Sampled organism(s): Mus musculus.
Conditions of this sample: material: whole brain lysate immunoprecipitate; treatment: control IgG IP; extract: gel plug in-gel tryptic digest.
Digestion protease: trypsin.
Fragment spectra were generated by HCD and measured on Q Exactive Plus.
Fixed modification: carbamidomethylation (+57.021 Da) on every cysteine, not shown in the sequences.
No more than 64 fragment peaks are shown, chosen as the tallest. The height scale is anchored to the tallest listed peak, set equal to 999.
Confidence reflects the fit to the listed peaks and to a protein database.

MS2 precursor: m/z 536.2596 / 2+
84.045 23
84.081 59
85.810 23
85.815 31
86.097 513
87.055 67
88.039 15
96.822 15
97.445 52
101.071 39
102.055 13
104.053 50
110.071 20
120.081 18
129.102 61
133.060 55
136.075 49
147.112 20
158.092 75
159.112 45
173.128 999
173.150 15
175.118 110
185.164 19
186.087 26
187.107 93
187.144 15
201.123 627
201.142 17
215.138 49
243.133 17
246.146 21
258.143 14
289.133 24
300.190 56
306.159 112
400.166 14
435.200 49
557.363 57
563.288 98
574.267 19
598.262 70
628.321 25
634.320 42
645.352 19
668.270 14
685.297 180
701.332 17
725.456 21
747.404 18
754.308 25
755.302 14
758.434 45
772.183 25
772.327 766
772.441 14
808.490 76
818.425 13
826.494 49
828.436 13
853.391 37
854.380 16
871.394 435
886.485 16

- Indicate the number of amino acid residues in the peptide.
  A total of 9 residues.

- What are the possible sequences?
  SLVSSYEMR
Est. probability: 0.99

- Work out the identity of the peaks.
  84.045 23 imm E-H2O
84.081 59 none
85.810 23 none
85.815 31 none
86.097 513 imm L/I
87.055 67 none
88.039 15 none
96.822 15 none
97.445 52 none
101.071 39 none
102.055 13 imm E
104.053 50 imm M
110.071 20 none
120.081 18 none
129.102 61 none
133.060 55 none
136.075 49 imm Y
147.112 20 none
158.092 75 y1-NH3
159.112 45 internal VS-CO
173.128 999 a2
173.150 15 none
175.118 110 y1
185.164 19 none
186.087 26 none
187.107 93 internal VS
187.144 15 none
201.123 627 b2
201.142 17 none
215.138 49 none
243.133 17 none
246.146 21 none
258.143 14 none
289.133 24 y2-NH3
300.190 56 b3
306.159 112 y2
400.166 14 none
435.200 49 y3
557.363 57 none
563.288 98 none
574.267 19 none
598.262 70 y4
628.321 25 none
634.320 42 none
645.352 19 none
668.270 14 y5-NH3
685.297 180 y5
701.332 17 none
725.456 21 none
747.404 18 none
754.308 25 none
755.302 14 y6-NH3
758.434 45 none
772.183 25 none
772.327 766 y6
772.441 14 none
808.490 76 none
818.425 13 none
826.494 49 none
828.436 13 none
853.391 37 y7-H2O
854.380 16 none
871.394 435 y7
886.485 16 none

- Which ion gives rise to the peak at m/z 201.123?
  The signal at m/z 201.123 corresponds to b2, namely the first 2 residues (SL), charge 1+.